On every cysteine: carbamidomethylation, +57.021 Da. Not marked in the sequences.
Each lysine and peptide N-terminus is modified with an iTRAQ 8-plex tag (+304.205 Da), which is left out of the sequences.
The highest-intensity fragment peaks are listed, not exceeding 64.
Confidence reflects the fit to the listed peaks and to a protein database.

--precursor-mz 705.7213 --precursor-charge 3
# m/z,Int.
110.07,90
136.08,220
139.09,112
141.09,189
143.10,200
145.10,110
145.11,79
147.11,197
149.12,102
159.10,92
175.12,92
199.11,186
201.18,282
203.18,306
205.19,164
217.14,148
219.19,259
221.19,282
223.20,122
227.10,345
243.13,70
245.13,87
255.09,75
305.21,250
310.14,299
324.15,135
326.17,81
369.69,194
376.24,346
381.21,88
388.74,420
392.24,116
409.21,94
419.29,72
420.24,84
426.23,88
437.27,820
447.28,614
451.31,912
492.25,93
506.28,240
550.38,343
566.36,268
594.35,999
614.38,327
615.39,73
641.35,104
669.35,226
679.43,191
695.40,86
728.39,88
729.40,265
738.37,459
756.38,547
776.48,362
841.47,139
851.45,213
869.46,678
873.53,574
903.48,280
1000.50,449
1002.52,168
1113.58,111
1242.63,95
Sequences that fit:
1. SNYSIMLEPPEVK (99%)
Modifications: only the fixed ones
Theoretical neutral mass: 2114.1543 Da
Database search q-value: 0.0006
Precursor neutral mass: 2114.142 Da
Order taken from the database: none
Marked peaks:
ion	m/z
imm(Y)	136.08
EP-CO internal	199.11
IM-CO internal	217.14
EP internal	227.10
LE internal	243.13
IM internal	245.13
EPP internal	324.15
PEV internal	326.17
y4++	388.74
b1	392.24
y5++	437.27
y1	451.31
b2	506.28
y2	550.38
a3	641.35
b3	669.35
y3	679.43
a4	728.39
b4-H2O	738.37
b4	756.38
y4	776.48
a5	841.47
b5-H2O	851.45
b5	869.46
y5	873.53
b6	1000.50
b7	1113.58
b8	1242.63

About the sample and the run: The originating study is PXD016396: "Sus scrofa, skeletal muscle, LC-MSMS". The sample was obtained from Sus scrofa domesticus. Muscle lysed in SDS/urea buffer with PMSF, reduced with TCEP, alkylated with iodoacetamide, trypsin digested, iTRAQ 8-plex labelled, pooled and fractionated; nano-LC-MS/MS on an Orbitrap instrument. Sample conditions: run type: fraction series; strain: Duroc x Landrace x Large White crossbred; material: longissimus dorsi skeletal muscle; multiplexed diets: control (1.31% lysine), lysine deficiency (0.83% lysine), lysine rescue, pooled reference; fraction: 14. Digestion enzyme: trypsin. MS/MS on Orbitrap Fusion, fragmentation by HCD.